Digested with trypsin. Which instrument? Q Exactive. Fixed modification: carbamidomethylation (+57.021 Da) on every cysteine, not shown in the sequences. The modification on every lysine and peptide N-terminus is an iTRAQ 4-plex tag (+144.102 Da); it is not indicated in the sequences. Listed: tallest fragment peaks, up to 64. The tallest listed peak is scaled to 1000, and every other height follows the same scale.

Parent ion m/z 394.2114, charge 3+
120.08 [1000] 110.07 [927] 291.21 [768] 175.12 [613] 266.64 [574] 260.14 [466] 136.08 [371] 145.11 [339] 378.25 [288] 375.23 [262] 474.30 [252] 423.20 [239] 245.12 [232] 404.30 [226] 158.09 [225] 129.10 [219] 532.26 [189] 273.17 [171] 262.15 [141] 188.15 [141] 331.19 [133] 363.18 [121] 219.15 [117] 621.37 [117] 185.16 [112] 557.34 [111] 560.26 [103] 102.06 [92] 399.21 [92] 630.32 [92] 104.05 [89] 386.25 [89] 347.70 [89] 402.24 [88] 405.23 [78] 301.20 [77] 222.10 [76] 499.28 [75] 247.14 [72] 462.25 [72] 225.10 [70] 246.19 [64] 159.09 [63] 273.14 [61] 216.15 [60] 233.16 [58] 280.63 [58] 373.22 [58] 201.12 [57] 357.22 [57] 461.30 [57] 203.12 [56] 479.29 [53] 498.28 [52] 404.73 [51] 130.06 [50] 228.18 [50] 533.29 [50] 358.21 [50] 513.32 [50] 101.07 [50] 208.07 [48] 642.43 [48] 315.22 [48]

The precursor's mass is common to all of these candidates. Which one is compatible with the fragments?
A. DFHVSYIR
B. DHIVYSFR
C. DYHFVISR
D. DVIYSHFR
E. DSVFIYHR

C

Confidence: 99%
Matched peaks:
175.12  y1
262.15  y2
375.23  y3
474.30  y4
621.37  y5
260.14  b1
423.20  b2
560.26  b3
280.63  b3 2+
158.09  y1-NH3
245.12  y2-NH3
357.22  y3-H2O
358.21  y3-NH3
532.26  a3
201.12  int IS
219.15  int FV-CO
247.14  int FV
110.07  Imm-H
120.08  Imm-F
136.08  Imm-Y
145.11  whole tag